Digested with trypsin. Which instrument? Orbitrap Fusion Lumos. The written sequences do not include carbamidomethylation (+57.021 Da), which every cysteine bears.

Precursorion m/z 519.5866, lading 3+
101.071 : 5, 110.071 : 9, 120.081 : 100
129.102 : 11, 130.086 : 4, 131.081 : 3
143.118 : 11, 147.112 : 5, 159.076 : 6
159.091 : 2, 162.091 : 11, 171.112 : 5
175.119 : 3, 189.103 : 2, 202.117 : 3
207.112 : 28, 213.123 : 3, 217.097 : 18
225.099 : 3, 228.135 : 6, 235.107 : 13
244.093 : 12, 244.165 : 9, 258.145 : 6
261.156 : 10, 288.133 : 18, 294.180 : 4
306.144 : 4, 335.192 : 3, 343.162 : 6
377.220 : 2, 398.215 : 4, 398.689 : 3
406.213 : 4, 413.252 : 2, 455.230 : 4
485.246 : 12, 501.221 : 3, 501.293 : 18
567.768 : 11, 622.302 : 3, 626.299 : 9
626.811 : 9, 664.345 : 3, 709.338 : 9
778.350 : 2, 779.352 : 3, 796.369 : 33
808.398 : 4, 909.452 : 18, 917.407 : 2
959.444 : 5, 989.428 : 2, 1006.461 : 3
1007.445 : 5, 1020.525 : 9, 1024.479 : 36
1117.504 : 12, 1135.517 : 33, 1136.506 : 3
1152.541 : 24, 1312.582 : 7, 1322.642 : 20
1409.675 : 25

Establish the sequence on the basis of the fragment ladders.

The precursor at m/z 519.5866, charge 3+, has a neutral mass of 1555.738 Da.

y series from the C-terminal end, starting value H2O + H+ (19.018):
y1 147.112: +128.094 = K
y2 261.156: +114.044 = N
y3 398.215: +137.059 = H
y4 485.246: +87.031 = S
y5 622.302: +137.056 = H
y6 709.338: +87.036 = S
y7 796.369: +87.031 = S
y8 909.452: +113.083 = L/I
y9 1024.479: +115.027 = D
y10 1152.541: +128.062 = Q
y12 1322.642: +170.101 = tentatively A + V, or G + L/I, order unknown
y13 1409.675: +87.033 = S
Between the last y ion and the whole peptide (MH+): 147.07 = F

In the b series, reading runs from the N-terminus and begins at a proton (1.007):
b2 235.107: +234.100 = tentatively A + Y, or F + S, or H + P, order unknown
b3 306.144: +71.037 = A

b 306.144 plus y 1152.541 differs from the neutral mass plus two protons by 99.07 = V

This spectrum was matched to FSAVQDISSHSHNK, which has a computed mass of 1555.738 Da. The mass differences alone cannot distinguish L from I.

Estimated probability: 0.99
Interpreted peaks:
* 101.071 = imm Q
* 110.071 = imm H
* 120.081 = imm F
* 129.102 = y1-H2O
* 130.086 = y1-NH3
* 131.081 = y2 2+
* 143.118 = internal AV-CO
* 147.112 = y1
* 159.076 = internal SA
* 171.112 = internal AV
* 207.112 = a2
* 217.097 = b2-H2O
* 225.099 = internal SH
* 228.135 = internal VQ
* 235.107 = b2
* 244.093 = internal QD
* 258.145 = internal SAV
* 261.156 = y2
* 288.133 = b3-H2O
* 306.144 = b3
* 343.162 = internal VQD
* 398.215 = y3
* 398.689 = y7 2+
* 455.230 = y8 2+
* 485.246 = y4
* 567.768 = y10-H2O 2+
* 622.302 = y5
* 709.338 = y6
* 778.350 = y7-H2O
* 796.369 = y7
* 909.452 = y8
* 1006.461 = y9-H2O
* 1007.445 = y9-NH3
* 1024.479 = y9
* 1135.517 = y10-NH3
* 1152.541 = y10
* 1322.642 = y12
* 1409.675 = y13